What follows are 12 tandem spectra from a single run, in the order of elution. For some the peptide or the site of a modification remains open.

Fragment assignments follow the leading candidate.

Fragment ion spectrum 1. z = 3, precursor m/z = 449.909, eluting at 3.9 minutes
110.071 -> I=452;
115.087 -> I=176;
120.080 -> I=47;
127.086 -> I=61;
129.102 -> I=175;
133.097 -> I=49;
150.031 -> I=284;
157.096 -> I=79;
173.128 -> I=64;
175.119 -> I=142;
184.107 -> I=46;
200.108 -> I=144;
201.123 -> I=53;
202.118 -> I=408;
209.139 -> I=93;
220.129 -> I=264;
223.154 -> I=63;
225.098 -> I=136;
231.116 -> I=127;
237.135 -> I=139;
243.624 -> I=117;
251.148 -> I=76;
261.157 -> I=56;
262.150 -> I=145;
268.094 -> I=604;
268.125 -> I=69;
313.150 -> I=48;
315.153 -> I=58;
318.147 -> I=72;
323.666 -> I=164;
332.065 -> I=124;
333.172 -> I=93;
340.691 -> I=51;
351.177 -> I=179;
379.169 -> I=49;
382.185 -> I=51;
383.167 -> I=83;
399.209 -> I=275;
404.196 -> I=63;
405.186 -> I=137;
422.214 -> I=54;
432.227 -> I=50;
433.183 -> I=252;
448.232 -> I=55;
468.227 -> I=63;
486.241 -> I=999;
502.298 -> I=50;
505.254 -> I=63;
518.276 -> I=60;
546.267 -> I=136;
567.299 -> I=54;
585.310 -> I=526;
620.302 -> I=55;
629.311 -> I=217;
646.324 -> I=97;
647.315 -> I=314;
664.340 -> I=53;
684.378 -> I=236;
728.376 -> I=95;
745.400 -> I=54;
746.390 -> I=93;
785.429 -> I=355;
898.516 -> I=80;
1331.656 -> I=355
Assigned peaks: no ion series assigned
Rank 1: none found

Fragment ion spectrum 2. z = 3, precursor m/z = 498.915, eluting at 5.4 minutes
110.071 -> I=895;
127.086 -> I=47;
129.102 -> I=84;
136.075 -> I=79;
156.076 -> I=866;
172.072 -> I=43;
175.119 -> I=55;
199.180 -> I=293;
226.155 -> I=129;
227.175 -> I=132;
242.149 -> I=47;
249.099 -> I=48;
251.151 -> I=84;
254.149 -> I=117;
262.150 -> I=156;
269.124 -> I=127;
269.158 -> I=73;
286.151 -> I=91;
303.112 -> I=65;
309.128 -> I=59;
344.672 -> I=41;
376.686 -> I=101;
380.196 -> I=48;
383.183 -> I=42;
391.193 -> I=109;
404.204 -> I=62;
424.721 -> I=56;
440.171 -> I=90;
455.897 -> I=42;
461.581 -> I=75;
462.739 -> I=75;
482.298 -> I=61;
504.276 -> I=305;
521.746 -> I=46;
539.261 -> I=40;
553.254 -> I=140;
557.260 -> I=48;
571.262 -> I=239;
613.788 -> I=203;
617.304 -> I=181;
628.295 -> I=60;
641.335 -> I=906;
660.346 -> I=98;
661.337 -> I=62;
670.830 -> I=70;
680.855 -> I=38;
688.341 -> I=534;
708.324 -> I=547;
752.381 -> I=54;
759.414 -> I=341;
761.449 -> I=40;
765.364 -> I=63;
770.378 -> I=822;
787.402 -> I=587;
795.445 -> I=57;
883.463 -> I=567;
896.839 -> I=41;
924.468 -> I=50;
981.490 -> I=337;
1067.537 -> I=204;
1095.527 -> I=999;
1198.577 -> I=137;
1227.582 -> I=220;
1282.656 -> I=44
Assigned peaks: no ion series assigned
Rank 1: not identified

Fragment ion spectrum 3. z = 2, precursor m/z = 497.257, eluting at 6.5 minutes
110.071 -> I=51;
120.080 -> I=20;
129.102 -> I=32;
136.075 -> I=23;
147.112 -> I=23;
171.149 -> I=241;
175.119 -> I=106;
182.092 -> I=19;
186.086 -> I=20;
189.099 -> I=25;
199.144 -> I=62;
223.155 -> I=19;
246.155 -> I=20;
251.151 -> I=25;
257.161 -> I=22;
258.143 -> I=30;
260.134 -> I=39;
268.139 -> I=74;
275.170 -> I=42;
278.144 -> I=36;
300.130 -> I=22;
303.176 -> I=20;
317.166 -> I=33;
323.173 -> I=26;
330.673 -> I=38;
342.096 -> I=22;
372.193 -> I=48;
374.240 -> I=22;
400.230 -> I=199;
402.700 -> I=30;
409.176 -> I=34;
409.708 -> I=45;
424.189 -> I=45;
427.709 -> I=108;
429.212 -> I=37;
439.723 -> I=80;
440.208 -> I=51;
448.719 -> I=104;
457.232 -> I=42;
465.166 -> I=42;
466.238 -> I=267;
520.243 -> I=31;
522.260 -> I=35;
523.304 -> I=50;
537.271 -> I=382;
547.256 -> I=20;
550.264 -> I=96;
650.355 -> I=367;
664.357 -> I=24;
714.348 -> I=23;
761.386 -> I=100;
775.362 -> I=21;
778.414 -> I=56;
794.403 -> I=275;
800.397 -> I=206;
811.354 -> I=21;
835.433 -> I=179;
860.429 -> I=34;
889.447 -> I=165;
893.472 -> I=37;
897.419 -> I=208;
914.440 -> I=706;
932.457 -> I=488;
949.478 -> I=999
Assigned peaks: 175.119 y1, 303.176 y2, 537.271 y4, 650.355 y5, 778.414 y6, 457.232 b4, 372.193 y3-H2O, 520.243 y4-NH3, 260.134 y4-H2O^2, 317.166 y5-NH3^2, 761.386 y6-NH3, 440.208 b4-NH3, 120.080 immonium F
Rank 1: QSQIFSQR
Probability correct: 0.65
Other possibilities: none found

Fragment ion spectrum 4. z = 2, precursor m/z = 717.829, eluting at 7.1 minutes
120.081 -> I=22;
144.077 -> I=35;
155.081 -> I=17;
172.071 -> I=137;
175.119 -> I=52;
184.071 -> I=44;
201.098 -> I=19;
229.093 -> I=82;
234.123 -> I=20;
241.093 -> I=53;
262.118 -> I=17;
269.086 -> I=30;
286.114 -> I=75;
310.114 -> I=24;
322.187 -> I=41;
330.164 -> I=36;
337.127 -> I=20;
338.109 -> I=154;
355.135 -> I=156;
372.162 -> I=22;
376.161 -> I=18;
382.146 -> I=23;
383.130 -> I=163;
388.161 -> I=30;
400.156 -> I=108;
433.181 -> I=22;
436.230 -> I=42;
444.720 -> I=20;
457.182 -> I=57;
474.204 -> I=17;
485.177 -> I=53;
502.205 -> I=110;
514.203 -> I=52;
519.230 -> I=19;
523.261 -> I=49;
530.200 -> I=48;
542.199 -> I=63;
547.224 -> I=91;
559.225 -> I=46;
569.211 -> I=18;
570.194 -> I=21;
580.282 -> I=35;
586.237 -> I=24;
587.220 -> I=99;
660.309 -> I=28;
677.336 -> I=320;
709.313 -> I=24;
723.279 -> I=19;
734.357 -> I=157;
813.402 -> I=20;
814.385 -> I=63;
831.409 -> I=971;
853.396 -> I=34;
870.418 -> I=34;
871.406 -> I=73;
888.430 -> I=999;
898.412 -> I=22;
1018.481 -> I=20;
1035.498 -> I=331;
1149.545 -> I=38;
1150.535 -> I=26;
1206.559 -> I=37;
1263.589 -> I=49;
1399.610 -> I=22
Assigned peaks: no ion series assigned
Rank 1: no reliable match

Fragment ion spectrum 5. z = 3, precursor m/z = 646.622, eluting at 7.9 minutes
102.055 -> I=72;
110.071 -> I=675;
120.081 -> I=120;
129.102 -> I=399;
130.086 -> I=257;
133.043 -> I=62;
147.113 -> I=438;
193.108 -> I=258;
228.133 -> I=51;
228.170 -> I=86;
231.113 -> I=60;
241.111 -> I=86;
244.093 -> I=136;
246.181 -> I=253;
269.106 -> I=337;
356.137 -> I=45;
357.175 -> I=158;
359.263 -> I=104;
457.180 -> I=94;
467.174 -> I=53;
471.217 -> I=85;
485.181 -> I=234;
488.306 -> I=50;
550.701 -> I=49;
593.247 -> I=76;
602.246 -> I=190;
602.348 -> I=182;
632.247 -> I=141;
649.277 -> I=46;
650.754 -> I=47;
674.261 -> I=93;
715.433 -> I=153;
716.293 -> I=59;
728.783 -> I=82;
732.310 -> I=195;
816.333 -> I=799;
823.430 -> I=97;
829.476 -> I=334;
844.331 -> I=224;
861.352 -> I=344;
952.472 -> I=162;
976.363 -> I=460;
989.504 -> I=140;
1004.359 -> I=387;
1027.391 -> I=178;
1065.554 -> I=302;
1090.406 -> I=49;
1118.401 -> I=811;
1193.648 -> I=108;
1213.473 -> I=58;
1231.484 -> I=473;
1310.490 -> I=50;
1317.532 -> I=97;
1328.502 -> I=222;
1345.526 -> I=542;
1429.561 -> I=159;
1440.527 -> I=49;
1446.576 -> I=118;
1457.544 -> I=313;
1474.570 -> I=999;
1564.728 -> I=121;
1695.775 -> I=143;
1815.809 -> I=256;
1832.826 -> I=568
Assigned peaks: no ion series assigned
Rank 1: none found

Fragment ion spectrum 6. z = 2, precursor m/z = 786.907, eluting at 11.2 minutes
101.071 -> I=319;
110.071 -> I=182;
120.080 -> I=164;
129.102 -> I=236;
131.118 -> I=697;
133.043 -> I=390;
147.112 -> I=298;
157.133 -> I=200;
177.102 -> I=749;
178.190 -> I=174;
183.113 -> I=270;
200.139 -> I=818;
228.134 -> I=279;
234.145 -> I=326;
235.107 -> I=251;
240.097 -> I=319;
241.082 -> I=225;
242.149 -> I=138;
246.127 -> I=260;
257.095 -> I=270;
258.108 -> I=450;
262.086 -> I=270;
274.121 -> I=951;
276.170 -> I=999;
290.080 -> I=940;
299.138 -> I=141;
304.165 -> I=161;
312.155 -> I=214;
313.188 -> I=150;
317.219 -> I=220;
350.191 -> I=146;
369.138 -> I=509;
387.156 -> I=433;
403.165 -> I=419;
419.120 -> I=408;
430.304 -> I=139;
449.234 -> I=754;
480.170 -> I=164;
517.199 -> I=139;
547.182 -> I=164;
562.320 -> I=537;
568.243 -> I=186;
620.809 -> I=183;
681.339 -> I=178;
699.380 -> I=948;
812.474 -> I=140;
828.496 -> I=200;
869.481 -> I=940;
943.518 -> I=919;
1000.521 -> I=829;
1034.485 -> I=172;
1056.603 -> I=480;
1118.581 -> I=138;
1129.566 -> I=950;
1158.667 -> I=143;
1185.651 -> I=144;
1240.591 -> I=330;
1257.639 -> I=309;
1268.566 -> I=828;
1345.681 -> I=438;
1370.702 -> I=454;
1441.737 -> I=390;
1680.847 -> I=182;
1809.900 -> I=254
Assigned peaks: no ion series assigned
Rank 1: no reliable match

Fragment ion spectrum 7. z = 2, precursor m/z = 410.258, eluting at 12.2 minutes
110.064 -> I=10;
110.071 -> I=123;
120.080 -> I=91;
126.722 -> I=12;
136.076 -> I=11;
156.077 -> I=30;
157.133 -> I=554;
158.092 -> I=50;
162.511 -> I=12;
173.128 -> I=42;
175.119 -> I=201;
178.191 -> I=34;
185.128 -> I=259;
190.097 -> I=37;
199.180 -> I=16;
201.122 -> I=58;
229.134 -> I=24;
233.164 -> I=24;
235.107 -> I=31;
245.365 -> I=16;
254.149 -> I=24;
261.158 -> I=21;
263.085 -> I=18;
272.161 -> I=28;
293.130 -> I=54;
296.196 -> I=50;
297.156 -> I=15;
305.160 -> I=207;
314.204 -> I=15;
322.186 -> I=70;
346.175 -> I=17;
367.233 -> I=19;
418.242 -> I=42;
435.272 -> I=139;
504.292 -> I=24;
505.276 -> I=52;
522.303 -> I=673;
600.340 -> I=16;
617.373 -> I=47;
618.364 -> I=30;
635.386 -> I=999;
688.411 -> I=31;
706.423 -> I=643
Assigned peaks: 175.119 y1, 322.186 y2, 435.272 y3, 522.303 y4, 635.386 y5, 706.423 y6, 185.128 b2, 158.092 y1-NH3, 305.160 y2-NH3, 418.242 y3-NH3, 504.292 y4-H2O, 505.276 y4-NH3, 617.373 y5-H2O, 618.364 y5-NH3, 688.411 y6-H2O, 367.233 b4-H2O, 157.133 a2, 173.128 LS-CO internal, 201.122 LS internal, 233.164 LF-CO internal, 254.149 ALS-H2O internal, 261.158 LF internal, 272.161 ALS internal, 120.080 immonium F
Rank 1: LALSLFR
Probability correct: 0.90
Other possibilities: none found
PTMs: none; Elemental formula: C39H66N10O9; Monoisotopic mass: 818.5014 Da; Matched intensity: 89%; Backbone bonds with an ion: 6 of 6

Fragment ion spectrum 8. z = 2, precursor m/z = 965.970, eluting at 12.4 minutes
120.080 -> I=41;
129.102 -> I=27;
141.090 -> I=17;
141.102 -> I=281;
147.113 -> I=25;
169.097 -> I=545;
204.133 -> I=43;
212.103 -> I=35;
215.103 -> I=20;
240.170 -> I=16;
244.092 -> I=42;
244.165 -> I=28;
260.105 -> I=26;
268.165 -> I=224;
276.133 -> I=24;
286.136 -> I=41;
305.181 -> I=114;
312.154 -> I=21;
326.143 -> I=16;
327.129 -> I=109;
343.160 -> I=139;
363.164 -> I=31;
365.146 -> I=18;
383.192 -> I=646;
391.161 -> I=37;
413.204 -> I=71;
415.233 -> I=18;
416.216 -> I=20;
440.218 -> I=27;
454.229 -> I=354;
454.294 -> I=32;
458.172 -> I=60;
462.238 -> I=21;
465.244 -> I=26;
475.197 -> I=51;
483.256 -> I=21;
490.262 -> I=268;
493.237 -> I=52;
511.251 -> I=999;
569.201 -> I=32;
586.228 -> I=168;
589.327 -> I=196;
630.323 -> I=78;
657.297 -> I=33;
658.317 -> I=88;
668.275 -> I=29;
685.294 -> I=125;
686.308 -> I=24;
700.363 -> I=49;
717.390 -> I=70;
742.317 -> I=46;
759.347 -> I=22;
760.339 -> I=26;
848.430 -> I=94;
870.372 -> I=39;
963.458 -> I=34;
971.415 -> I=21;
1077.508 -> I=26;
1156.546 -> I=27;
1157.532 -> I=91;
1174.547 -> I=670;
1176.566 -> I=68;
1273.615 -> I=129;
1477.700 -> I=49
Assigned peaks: no ion series assigned
Rank 1: unassigned

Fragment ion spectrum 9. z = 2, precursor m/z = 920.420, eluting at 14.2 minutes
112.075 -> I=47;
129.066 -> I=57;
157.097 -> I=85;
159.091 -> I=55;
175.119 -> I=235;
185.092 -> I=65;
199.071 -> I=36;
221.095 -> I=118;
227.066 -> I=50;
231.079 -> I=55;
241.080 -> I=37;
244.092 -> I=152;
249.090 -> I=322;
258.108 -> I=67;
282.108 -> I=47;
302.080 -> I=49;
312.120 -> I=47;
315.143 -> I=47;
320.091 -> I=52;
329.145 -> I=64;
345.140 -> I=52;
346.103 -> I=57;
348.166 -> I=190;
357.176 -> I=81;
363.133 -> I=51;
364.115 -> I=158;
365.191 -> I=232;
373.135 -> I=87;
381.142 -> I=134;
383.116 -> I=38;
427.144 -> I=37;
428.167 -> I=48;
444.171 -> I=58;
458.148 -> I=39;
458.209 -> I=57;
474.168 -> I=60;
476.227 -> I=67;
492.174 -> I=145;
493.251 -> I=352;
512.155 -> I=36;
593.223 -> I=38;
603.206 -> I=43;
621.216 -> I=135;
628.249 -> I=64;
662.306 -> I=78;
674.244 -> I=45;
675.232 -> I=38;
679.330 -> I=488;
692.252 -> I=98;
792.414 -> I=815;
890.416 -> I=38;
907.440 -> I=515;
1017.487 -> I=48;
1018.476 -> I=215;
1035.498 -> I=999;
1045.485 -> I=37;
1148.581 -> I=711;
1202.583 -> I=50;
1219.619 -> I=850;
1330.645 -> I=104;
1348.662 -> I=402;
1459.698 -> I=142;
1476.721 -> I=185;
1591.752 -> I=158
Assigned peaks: no ion series assigned
Rank 1: no confident match

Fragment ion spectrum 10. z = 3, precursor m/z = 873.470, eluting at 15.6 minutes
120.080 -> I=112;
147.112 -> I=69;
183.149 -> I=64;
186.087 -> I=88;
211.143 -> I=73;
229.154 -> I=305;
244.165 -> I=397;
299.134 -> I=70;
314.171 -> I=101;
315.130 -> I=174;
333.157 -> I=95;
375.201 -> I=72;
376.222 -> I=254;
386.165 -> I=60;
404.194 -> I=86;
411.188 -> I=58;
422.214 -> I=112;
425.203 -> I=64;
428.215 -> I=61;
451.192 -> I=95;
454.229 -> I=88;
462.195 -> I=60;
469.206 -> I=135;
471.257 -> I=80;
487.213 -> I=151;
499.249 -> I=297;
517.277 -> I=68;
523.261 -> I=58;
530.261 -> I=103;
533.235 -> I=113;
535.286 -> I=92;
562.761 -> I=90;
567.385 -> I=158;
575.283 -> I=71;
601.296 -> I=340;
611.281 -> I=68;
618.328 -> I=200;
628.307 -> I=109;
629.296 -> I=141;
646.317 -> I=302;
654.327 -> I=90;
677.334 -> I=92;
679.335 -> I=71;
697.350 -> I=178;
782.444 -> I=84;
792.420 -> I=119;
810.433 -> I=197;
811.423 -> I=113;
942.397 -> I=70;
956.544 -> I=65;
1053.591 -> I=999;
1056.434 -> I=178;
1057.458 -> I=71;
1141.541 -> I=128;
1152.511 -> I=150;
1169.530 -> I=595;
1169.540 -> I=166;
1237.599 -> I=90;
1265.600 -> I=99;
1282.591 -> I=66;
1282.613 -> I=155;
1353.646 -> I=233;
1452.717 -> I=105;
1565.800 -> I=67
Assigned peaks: no ion series assigned
Rank 1: no reliable match

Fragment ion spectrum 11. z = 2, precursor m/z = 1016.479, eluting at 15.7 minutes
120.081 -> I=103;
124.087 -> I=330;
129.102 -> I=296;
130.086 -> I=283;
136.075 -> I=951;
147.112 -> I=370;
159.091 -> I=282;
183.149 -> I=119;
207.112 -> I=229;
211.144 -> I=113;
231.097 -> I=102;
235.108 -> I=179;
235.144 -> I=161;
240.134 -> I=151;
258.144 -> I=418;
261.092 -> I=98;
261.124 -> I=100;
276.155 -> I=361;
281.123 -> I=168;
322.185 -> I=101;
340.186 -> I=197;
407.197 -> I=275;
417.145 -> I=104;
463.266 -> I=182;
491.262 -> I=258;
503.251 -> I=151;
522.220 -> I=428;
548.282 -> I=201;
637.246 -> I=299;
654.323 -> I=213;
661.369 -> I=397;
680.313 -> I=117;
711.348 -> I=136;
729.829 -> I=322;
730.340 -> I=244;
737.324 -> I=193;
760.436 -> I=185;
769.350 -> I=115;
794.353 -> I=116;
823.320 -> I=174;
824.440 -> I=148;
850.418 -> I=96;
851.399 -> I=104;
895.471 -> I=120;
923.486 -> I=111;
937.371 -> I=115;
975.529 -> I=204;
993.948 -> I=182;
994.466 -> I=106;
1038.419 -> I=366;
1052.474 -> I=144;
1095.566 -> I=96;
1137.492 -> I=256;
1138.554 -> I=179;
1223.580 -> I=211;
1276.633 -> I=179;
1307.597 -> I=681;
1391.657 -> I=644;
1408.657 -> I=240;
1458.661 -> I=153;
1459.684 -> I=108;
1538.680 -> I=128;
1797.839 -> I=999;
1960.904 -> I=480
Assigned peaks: no ion series assigned
Rank 1: none found

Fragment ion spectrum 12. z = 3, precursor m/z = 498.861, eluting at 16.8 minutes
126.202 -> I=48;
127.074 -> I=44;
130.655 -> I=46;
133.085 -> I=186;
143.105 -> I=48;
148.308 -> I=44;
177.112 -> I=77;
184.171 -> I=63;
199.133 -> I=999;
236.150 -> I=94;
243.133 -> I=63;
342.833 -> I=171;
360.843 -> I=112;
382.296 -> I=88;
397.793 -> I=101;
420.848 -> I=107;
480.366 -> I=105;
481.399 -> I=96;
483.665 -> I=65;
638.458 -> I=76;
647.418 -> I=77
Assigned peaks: no ion series assigned
Rank 1: no reliable match

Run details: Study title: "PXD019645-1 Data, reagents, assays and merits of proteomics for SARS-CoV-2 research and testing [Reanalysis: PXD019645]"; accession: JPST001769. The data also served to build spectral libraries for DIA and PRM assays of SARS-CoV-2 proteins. Digestion: trypsin. Instrument | Orbitrap Fusion Lumos.